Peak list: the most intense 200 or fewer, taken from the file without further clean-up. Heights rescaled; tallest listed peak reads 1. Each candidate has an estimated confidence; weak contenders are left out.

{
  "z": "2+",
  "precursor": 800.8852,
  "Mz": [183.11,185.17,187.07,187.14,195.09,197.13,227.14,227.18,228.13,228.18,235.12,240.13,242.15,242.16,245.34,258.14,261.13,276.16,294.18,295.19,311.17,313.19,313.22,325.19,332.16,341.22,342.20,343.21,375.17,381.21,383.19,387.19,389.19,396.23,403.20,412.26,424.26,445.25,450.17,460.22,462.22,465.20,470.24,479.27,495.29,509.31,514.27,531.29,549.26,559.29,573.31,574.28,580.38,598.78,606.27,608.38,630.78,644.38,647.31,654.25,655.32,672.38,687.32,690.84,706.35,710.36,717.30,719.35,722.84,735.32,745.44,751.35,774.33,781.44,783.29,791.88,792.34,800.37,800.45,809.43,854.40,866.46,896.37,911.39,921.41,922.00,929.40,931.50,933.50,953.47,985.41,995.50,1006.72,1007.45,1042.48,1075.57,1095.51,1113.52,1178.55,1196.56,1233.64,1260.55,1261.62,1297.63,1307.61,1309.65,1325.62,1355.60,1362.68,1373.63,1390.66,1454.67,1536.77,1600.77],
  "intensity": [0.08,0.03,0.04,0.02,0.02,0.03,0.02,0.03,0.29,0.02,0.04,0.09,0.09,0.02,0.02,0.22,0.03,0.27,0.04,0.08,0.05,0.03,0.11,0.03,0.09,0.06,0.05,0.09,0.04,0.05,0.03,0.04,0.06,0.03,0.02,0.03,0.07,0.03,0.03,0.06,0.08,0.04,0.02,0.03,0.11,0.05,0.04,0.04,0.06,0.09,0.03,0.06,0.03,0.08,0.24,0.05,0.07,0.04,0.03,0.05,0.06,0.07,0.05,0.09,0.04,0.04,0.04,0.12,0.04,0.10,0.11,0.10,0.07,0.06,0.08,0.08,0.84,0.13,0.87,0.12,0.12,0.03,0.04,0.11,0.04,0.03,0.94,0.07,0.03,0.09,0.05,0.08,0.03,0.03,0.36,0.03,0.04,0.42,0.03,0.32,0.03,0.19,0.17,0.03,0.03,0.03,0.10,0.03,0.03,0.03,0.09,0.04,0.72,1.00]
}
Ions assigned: 276.16 y2+ +EK, 462.22 y4+ +GE, 549.26 y5+ +S, 606.27 y6+ +G, 735.32 y7+ +E, 792.34 y8+ +G, 929.40 y9+ +H, 465.20 y9++, 1042.48 y10+ +L, 1113.52 y11+ +A, 1260.55 y12+ +M(+15.99), 630.78 y12++, 1373.63 y13+ +L, 687.32 y13++, 722.84 y14++ +A, 751.35 y15++ +G, 228.13 b3+ +VGA, 341.22 b4+ +L, 559.29 b6+ +M(+15.99)A, 672.38 b7+ +L, 809.43 b8+ +H, 866.46 b9+ +G, 995.50 b10+ +E, 1325.62 b14+, 1454.67 b15+ +E, 258.14 y2-H2O+, 387.19 y3-H2O+, 717.30 y7-H2O+, 774.33 y8-H2O+, 911.39 y9-H2O+, 1095.51 y11-H2O+, 1196.56 y12-CH4SO+, 598.78 y12-CH4SO++, 1309.65 y13-CH4SO+, 655.32 y13-CH4SO++, 690.84 y14-CH4SO++, 719.35 y15-CH4SO++, 424.26 b5-CH4SO+, 495.29 b6-CH4SO+, 608.38 b7-CH4SO+, 745.44 b8-CH4SO+, 931.50 b10-CH4SO+, 1261.62 b14-CH4SO+, 1307.61 b14-H2O+, 1390.66 b15-CH4SO+, 313.22 a4+, 531.29 a6+, 644.38 a7+, 781.44 a8+, 1297.63 a14+, 791.88 prec-H2O++, 1600.77 prec+, 187.07 int(GE), 195.09 int(HG), 242.15 int(GAL), 261.13 int(LM(+15.99)), 332.16 int(ALM(+15.99)), 389.19 int(GALM(+15.99)), 445.25 int(LM(+15.99)AL)
Shortlist:
1. VGALM(+15.99)ALHGEGSGEEK | very high
PTMs: oxidation on M5
Formula: C66H109N19O25S
Calculated mass: 1599.7563 Da
Precursor error: -0.3 ppm
Bond coverage: 14 of 15
Observed mass: 1599.756 Da
Termini: one end was not made by the enzyme
Order not shown by the fragments: G13-E14

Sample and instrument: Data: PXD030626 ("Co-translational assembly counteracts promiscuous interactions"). Taxon: Saccharomyces cerevisiae. Sample conditions: material: affinity pull-down eluate. The peptides come from proteins digested with trypsin. The data come from Orbitrap Fusion Lumos. Note that fragments of known charge are reported as if singly charged.